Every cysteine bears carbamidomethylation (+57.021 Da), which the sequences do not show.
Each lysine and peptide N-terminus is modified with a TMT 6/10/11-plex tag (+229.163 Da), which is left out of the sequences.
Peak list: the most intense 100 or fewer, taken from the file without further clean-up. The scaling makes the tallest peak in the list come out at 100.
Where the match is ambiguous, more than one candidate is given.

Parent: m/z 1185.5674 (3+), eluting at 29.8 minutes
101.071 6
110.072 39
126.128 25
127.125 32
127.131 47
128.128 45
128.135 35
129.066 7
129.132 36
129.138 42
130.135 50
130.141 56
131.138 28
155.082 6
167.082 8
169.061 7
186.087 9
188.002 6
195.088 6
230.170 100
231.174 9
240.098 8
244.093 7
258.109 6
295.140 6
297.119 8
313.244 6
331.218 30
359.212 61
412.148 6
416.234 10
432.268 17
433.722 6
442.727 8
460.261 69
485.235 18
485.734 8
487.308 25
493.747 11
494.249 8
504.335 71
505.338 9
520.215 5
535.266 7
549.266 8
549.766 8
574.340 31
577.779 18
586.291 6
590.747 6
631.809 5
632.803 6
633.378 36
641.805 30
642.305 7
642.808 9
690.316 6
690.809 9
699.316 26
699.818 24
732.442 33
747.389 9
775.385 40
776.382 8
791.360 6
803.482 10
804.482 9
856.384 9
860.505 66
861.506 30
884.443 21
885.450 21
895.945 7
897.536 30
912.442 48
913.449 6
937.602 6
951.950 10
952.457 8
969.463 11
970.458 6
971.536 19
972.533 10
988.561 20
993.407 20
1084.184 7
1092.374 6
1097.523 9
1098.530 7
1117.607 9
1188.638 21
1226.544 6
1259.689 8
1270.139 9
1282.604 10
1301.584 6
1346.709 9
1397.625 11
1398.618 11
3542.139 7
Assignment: ETPW[Dioxidation]HGQGQDQGQGPSQESAAEQGAVEKQ
Certainty: probable, 90%
Lower-ranked matches: none close
Chemical formula: C142[13C]8H230N42[15N]2O56 | Monoisotopic mass: 3553.6711 Da | Precursor mass error: +2.6 ppm | Intensity explained: 85% | Cleavages seen: 19 of 28 | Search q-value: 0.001 | Protein's organism: Mus musculus
Annotated peaks: 504.335 y2 +KQ; 633.378 y3 +E; 732.442 y4 +V; 803.482 y5 +A; 860.505 y6 +G; 988.561 y7 +Q; 1117.607 y8 +E; 1188.638 y9 +A; 1259.689 y10 +A; 1346.709 y11 +S; 359.212 b1 +E; 460.261 b2 +T; 775.385 b4 +PW[Dioxidation]; 912.442 b5 +H; 969.463 b6 +G; 485.235 b6^2; 1097.523 b7 +Q; 549.266 b7^2; 577.779 b8^2 +G; 1282.604 b9 +Q; 641.805 b9^2; 1397.625 b10 +D; 699.316 b10^2; 129.066 y1-H2O; 487.308 y2-NH3; 971.536 y7-NH3; 632.803 b9-H2O^2; 690.316 b10-H2O^2; 690.809 b10-NH3^2; 331.218 a1; 432.268 a2; 747.389 a4; 884.443 a5; 155.082 internal GP; 186.087 internal GQ; 195.088 internal HG; 240.098 internal QE-H2O; 244.093 internal QD; 258.109 internal QE; 101.071 immonium Q; 110.072 immonium H; 230.170 tag ion; 126.128 reporter ion; 127.125 reporter ion; 127.131 reporter ion; 128.128 reporter ion; 128.135 reporter ion; 129.132 reporter ion; 129.138 reporter ion; 130.135 reporter ion; 130.141 reporter ion; 131.138 reporter ion; 231.174 tag ion M+1; 485.734 b6^2 M+1; 505.338 y2 M+1; 549.766 b7^2 M+1; 642.305 b9^2 M+1; 642.808 b9^2 M+2; 699.818 b10^2 M+1; 776.382 b4 M+1; 804.482 y5 M+1; 861.506 y6 M+1; 885.450 a5 M+1; 913.449 b5 M+1; 970.458 b6 M+1; 972.533 y7-NH3 M+1; 1098.530 b7 M+1; 1398.618 b10 M+1

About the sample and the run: The sample was sourced from Mus musculus. The sample: strain: C57BL/6 background; material: tibialis anterior muscle; health: mixed: healthy and Duchenne muscular dystrophy models; time: 80 weeks of age; multiplexed genotypes: wild type, mdx, mdx52 (3 mice each); fraction: IEF fraction 25. Enzymatic digestion was performed using trypsin. Data were collected with HCD fragmentation on Q Exactive.